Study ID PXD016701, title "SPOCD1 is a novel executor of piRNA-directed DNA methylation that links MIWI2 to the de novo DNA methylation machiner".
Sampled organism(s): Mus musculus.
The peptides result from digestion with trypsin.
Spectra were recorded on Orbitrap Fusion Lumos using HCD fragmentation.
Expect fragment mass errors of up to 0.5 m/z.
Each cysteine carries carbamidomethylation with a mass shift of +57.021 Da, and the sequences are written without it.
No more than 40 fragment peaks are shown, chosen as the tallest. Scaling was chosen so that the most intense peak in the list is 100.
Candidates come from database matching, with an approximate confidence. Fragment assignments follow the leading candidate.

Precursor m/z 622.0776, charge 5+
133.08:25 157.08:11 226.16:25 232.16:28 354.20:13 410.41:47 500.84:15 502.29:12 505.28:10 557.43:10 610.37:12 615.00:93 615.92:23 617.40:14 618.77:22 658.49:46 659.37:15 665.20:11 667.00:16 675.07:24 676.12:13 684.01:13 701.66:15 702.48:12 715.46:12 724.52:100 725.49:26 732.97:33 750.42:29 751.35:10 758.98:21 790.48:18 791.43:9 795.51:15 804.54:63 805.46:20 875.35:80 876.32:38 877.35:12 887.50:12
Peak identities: 724.52 [b12++], 615.00 [y11++], 875.35 [y8+], 804.54 [b13++], 658.49 [y12++], 876.32 [y8+ iso1], 750.42 [y14++], 232.16 [y2+], 618.77 [precursor-H2O^5], 667.00 [b11++], 500.84 [y14+++], 795.51 [b13-H2O++], 502.29 [y9++], 610.37 [b10++], 665.20 [y6+], 157.08 [y1-H2O+], 505.28 [y5+]
ID: VDQDKDRDCSLDCPSSPQKPLCASDGR (0.99)
Chemical formula: C122H200N40O49S3 | Precursor mass error: -1.1 ppm | Explained intensity: 59% | From protein: SPARC-related modular calcium-binding protein 2 (Smoc2, Q8CD91) | Residues: 32-58 | Protein's organism: Mus musculus | Stretches of unproven order: V1-S10, P14-S15, P17-Q18, P20-L21, A23-D25, G26-R27